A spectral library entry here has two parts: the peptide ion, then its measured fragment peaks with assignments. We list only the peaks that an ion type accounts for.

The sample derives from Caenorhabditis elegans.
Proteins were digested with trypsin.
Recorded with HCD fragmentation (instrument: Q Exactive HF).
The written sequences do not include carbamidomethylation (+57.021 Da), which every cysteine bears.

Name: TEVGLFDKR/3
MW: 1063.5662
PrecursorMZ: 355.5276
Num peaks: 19
74.060 541 a1
84.045 402 imm(E-H2O)
84.081 62 imm(K-NH3)
86.097 999 imm(L/I)
102.055 145 imm(E)
120.081 316 imm(F)
175.120 372 y1
203.103 653 a2
231.098 259 b2
283.159 160 y4^2
303.215 788 y2
339.702 155 y5^2
368.210 371 y6^2
417.745 197 y7^2
418.242 266 y3
473.261 146 y8-H2O^2
565.309 425 y4
678.405 68 y5
735.414 486 y6
Probability correct: 0.99

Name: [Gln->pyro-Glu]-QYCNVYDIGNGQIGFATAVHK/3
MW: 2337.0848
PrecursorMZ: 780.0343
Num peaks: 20
229.093 105 internal GNG
247.107 414 a2
266.161 167 y2-H2O
275.106 154 b2
279.098 173 internal YD
284.173 490 y2
383.238 153 y3
435.134 998 b3
454.273 135 y4
549.176 171 b4
555.325 95 y5
620.250 90 a5
626.363 148 y6
648.241 753 b5
706.882 114 y14^2
773.415 95 y7
830.449 999 y8
943.533 465 y9
1128.604 140 y11
1299.688 169 y13
Probability correct: 0.99